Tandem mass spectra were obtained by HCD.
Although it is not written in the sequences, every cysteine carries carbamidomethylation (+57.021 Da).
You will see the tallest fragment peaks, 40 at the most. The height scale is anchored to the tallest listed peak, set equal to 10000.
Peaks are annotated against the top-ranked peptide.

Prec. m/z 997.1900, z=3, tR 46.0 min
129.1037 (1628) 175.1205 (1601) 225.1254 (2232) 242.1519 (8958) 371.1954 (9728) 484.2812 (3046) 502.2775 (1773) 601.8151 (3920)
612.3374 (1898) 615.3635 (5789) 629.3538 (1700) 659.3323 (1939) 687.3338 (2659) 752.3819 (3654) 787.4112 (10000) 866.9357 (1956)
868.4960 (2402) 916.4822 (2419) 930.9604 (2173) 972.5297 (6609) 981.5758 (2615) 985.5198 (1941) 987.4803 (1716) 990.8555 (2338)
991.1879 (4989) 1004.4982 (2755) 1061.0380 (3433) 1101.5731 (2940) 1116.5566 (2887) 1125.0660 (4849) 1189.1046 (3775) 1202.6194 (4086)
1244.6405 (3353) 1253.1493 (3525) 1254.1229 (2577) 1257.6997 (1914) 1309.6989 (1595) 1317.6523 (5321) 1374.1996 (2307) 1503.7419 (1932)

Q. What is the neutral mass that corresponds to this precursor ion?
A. With 1.00728 as the proton mass, (m/z − 1.00728) × 3 = 2988.548 Da.

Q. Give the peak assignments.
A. 175.1205 [y1] | 242.1519 [int(QL)] | 502.2775 [y4] | 601.8151 [y11^2] | 615.3635 [y5] | 659.3323 [y12^2] | 752.3819 [y14^2] | 787.4112 [y7] | 930.9604 [y17^2] | 972.5297 [y9] | 991.1879 [prec-H2O^3] | 1004.4982 [y18^2] | 1061.0380 [y19^2] | 1101.5731 [y10] | 1116.5566 [y20-NH3^2] | 1125.0660 [y20^2] | 1189.1046 [y21^2] | 1202.6194 [y11] | 1317.6523 [y12] | 1503.7419 [y14]

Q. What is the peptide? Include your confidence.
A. ERILTKQLFEIDSVDTEGKGDIQQAR (90%)

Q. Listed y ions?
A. y1, y4, y5, y7, y9, y10, y11, y12, y14, y17, y18, y19, y20 and y21.

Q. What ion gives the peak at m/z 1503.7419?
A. m/z 1503.7419 is assigned as y14, that is, the last 14 residues (SVDTEGKGDIQQAR), charge 1+.

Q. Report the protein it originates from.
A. BAG family molecular chaperone regulator 5 (BAG5, Q9UL15), residues 43 to 68.

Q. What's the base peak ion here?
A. The signal at m/z 787.4112 is annotated y7: the last 7 residues (GDIQQAR), charge 1+.